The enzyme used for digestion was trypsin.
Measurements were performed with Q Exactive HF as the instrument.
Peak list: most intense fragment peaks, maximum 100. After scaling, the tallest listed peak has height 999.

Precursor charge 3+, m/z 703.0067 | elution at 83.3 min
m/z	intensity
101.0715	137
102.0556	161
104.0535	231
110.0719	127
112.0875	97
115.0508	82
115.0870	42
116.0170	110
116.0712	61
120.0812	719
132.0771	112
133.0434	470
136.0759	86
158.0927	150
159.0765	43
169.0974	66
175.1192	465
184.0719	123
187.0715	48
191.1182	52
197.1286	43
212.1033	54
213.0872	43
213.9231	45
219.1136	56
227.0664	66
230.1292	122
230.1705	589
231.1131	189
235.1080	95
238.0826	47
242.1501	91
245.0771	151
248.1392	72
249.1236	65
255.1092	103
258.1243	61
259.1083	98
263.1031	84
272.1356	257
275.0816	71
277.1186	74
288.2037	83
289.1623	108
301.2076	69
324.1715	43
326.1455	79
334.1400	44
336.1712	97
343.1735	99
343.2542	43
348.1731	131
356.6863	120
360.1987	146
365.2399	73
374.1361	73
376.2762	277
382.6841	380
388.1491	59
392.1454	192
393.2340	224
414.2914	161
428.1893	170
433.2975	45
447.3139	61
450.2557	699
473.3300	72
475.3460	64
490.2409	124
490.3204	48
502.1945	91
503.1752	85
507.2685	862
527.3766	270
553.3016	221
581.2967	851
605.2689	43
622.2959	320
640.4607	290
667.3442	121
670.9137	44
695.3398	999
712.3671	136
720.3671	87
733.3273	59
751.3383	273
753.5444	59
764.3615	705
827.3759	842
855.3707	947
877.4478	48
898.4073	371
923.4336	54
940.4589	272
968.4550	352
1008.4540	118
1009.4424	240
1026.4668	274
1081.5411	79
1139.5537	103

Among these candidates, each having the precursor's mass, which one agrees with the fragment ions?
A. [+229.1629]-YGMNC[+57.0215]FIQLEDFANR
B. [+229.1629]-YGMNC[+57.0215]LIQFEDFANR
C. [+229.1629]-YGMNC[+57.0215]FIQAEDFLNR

Option B. Matched ions (b and y): 11 for A, 16 for B and 7 for C.

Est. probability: 99%
Assigned peaks: 175.1192 y1 +R | 289.1623 y2 +N | 360.1987 y3 +A | 507.2685 y4 +F | 622.2959 y5 +D | 751.3383 y6 +E | 898.4073 y7 +F | 1026.4668 y8 +Q | 1139.5537 y9 +I | 393.2340 b1 +[+229.1629]-Y | 450.2557 b2 +G | 581.2967 b3 +M | 695.3398 b4 +N | 855.3707 b5 +C[+57.0215] | 968.4550 b6 +L | 1081.5411 b7 +I | 158.0927 y1-NH3 | 272.1356 y2-NH3 | 343.1735 y3-NH3 | 490.2409 y4-NH3 | 605.2689 y5-NH3 | 733.3273 y6-H2O | 1008.4540 y8-H2O | 1009.4424 y8-NH3 | 365.2399 a1 | 553.3016 a3 | 667.3442 a4 | 827.3759 a5 | 940.4589 a6 | 191.1182 internal FA-CO | 219.1136 internal FA | 227.0664 internal ED-H2O | 235.1080 internal DF-CO | 242.1501 internal IQ | 245.0771 internal ED | 249.1236 internal FE-CO | 259.1083 internal FE-H2O | 263.1031 internal DF | 275.0816 internal NC[+57.0215] | 277.1186 internal FE | 334.1400 internal DFA | 374.1361 internal FED-H2O | 392.1454 internal FED | 101.0715 Imm-Q | 102.0556 Imm-E | 104.0535 Imm-M | 112.0875 Imm-R-NH3 | 120.0812 Imm-F | 133.0434 Imm-C(cam) | 136.0759 Imm-Y | 230.1705 cleaved tag